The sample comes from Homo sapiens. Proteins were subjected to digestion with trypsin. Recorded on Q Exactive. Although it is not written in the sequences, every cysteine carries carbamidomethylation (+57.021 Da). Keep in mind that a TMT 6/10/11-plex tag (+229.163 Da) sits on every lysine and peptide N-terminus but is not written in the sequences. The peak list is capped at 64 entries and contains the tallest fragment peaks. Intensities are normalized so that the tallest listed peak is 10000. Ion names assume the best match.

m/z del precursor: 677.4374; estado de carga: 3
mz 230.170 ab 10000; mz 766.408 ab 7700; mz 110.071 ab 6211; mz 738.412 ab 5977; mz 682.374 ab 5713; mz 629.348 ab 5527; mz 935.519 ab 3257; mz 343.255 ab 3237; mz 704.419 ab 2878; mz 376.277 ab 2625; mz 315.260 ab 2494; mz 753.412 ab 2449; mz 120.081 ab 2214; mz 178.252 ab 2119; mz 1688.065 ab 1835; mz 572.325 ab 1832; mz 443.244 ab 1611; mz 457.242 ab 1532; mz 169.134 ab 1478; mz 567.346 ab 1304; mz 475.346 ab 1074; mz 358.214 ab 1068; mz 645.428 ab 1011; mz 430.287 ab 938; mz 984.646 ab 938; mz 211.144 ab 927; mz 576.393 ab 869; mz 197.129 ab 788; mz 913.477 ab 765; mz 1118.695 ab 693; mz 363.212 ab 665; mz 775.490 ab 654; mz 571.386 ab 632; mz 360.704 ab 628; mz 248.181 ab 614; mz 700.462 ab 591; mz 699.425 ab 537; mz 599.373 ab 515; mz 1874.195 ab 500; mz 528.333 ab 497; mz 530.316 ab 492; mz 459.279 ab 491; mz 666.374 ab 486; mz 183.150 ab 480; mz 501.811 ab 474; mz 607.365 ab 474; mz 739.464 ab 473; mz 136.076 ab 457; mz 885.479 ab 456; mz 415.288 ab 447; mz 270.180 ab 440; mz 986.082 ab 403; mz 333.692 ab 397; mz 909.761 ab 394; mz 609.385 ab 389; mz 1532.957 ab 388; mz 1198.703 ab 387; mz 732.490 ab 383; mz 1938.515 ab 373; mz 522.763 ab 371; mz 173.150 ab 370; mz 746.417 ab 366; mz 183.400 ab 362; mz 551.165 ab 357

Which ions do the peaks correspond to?
ion	m/z
Imm-F	120.081
intact tag	230.170
a(1)	315.260
b(1)	343.255
y(1)	376.277
y(4)	607.365
y(8) 2+	609.385
b(4)	700.462
y(5)	704.419
y(10) 2+	739.464
y(7)	1118.695
y(12)	1688.065

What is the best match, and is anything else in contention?
IPLFLVGKPGSSK
Probability correct: 0.99

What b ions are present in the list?
b1 and b4.

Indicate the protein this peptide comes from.
E3 ubiquitin-protein ligase RNF213 (RNF213, Q63HN8), residues 2763 to 2775.